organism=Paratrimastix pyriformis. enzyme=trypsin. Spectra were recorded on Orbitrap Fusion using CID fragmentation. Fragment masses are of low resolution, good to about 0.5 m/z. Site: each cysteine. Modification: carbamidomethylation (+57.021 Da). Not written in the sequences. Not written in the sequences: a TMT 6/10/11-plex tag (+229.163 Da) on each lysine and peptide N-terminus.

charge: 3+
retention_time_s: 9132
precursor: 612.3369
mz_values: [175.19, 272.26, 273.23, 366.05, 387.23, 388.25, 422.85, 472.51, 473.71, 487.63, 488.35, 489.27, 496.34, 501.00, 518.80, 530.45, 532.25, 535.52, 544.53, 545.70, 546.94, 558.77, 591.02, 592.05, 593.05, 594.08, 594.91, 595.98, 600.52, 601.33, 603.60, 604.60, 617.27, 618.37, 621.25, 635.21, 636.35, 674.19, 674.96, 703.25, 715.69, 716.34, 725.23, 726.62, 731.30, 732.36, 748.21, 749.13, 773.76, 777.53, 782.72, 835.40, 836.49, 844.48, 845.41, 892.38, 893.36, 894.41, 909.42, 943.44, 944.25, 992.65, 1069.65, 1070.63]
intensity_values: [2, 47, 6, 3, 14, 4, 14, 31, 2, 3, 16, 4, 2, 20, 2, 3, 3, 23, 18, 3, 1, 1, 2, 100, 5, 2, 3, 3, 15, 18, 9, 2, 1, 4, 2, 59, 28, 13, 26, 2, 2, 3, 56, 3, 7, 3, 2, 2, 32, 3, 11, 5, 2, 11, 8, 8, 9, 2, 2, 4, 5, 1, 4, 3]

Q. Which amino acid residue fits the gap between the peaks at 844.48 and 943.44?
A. Observed 98.96, residue mass 99.07, matched to valine (V).

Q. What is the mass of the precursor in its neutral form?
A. 1833.989 Da, the result of (m/z minus 1.00728) times 3.

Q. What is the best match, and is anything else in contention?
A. {"CVELLVGSLFTDPR": 0.99}

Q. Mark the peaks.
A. {"272.26": "y2", "387.23": "y3", "388.25": "y3 iso1", "422.85": "b5^2", "472.51": "b6^2", "488.35": "y4", "496.34": "y9^2", "501.00": "b7^2", "535.52": "b8-H2O^2", "544.53": "b8^2", "592.05": "b9-H2O^2", "635.21": "y5", "636.35": "y5 iso1", "674.19": "y12^2 or b10^2", "725.23": "b11^2", "748.21": "y6", "773.76": "b12-H2O^2", "782.72": "b12^2", "835.40": "y7", "836.49": "y7 iso1", "844.48": "b5", "892.38": "y8", "943.44": "b6", "1069.65": "b8-H2O", "1070.63": "b8-H2O iso1"}

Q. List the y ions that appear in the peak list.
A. y2, y3, y4, y5, y6, y7, y8 and y9.